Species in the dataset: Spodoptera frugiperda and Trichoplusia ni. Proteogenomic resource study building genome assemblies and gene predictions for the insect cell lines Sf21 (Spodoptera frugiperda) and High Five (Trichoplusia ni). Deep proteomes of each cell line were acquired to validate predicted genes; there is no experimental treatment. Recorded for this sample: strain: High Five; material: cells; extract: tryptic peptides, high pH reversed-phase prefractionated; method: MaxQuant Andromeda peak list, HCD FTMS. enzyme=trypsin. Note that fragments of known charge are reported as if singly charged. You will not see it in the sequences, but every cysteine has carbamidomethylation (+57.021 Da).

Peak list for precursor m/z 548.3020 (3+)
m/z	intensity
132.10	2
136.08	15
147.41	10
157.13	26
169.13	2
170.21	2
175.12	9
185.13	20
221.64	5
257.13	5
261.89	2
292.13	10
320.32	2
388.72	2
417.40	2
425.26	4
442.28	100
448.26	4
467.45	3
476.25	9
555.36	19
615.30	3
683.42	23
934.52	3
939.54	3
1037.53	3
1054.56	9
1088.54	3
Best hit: ALAGYIDQQQIPGLR 99%
Modifications: none | Precursor error: +0.2 ppm | Matched intensity: 89% | Cleavages seen: 8 of 14 | Measured neutral mass: 1641.884 Da
Fragment ions: 175.12 [y1], 442.28 [y4], 221.64 [y4^2], 555.36 [y5], 683.42 [y6], 939.54 [y8], 1054.56 [y9], 185.13 [b2], 476.25 [b5], 1088.54 [b10], 425.26 [y4-NH3], 1037.53 [y9-NH3], 157.13 [a2], 448.26 [a5], 257.13 [internal QQ], 292.13 [internal AGY], 136.08 [imm. Y]